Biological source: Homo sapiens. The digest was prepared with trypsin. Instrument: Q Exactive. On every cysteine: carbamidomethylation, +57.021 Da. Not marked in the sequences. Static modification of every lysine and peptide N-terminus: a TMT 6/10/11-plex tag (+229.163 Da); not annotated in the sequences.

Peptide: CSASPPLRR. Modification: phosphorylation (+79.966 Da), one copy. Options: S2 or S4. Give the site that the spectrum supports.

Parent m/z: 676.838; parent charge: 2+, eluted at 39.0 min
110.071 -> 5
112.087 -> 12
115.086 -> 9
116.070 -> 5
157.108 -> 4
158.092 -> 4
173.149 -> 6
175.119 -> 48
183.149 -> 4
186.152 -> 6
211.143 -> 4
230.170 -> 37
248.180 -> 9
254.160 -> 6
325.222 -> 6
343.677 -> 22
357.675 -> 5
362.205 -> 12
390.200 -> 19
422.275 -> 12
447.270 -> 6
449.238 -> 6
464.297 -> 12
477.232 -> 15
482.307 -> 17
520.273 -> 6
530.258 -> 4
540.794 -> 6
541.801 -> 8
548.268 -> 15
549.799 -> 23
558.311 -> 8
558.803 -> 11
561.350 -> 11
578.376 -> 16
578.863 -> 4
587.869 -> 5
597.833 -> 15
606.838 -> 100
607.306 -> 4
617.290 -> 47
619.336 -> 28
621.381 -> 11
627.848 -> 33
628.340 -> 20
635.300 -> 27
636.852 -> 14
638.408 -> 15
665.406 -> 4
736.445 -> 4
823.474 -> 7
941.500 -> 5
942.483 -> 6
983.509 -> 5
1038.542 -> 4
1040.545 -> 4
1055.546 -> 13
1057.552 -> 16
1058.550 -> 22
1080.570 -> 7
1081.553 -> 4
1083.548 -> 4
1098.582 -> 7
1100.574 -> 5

The site is S4: CSAS(ph)PPLRR. Modification at S4 explains b2 at 477.232 and b3 at 548.268; modification at S2 does not.

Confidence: near certain, 99%
Fragment assignments: y1 175.119 | y5 638.408 | b1 390.200 | b2 477.232 | b3 548.268 | y1-H2O 157.108 | y1-NH3 158.092 | y5-NH3 621.381 | b3-H2O 530.258 | b4-H3PO4 617.290 | b8-H3PO4 1080.570 | b8-H3PO4^2 540.794 | a1 362.205 | a2 449.238 | a3 520.273 | precursor-H3PO4^2 627.848 | internal PPLR 464.297 | immonium R-NH3 112.087 | tag ion 230.170